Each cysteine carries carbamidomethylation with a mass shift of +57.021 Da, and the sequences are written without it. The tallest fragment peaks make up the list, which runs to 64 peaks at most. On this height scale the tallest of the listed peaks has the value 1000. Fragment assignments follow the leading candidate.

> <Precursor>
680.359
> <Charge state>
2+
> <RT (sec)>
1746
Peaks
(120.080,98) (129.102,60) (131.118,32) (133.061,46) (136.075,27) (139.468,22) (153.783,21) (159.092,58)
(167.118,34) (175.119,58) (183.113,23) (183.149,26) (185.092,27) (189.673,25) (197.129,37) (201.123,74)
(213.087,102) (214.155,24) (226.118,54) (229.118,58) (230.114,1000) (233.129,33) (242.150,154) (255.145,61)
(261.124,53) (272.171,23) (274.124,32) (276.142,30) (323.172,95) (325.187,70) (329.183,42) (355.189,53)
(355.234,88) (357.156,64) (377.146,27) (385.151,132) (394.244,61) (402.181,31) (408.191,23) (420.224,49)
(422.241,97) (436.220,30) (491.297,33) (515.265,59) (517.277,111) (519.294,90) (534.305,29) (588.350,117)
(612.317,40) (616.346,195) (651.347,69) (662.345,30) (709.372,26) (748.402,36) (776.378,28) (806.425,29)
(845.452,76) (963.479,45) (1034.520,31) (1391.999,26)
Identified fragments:
133.061  y1+
230.114  y2+
329.183  y3+
651.347  y6+
748.402  y7+
845.452  y8+
242.150  b2+
355.234  b3+
515.265  b4+
612.317  b5+
709.372  b6+
806.425  b7+
213.087  y2-NH3+
214.155  a2+
197.129  int VP
226.118  int PQ
274.124  int LC
323.172  int PPQ
325.187  int PQV
402.181  int QLC
420.224  int PPPQ
422.241  int PPQV
517.277  int PPPPQ
519.294  int PPPQV
616.346  int PPPPQV
Leading candidate: IQLCPPPPQVPN [near certain]
Modifications: only the fixed ones
Chemical formula: C61H98N16O17S
Theoretical neutral mass: 1358.7017 Da
Share of listed intensity explained: 63%
Neutral mass: 1358.703 Da
Order not shown by the fragments: I1-Q2, P8-Q9

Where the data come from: Digest: trypsin. Mass spectrometer: Q Exactive.